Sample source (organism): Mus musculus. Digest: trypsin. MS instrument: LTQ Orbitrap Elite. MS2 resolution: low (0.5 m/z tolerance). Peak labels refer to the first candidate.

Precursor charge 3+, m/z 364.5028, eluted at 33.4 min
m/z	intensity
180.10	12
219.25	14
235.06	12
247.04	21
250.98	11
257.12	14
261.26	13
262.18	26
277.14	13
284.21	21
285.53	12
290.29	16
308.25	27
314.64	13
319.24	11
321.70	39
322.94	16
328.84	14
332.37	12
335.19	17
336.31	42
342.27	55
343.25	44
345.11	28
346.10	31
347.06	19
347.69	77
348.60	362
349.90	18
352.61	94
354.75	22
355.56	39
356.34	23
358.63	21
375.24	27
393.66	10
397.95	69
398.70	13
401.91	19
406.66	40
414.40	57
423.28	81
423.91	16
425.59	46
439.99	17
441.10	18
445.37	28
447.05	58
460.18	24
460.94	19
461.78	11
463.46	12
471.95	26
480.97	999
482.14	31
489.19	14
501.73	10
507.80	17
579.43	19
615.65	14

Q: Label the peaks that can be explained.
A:
b_2	247.04
y_2	262.18
y_3	375.24
y_7 2+	423.28
y_8 2+	480.97

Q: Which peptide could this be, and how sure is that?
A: MDEHGFISR, probability 0.99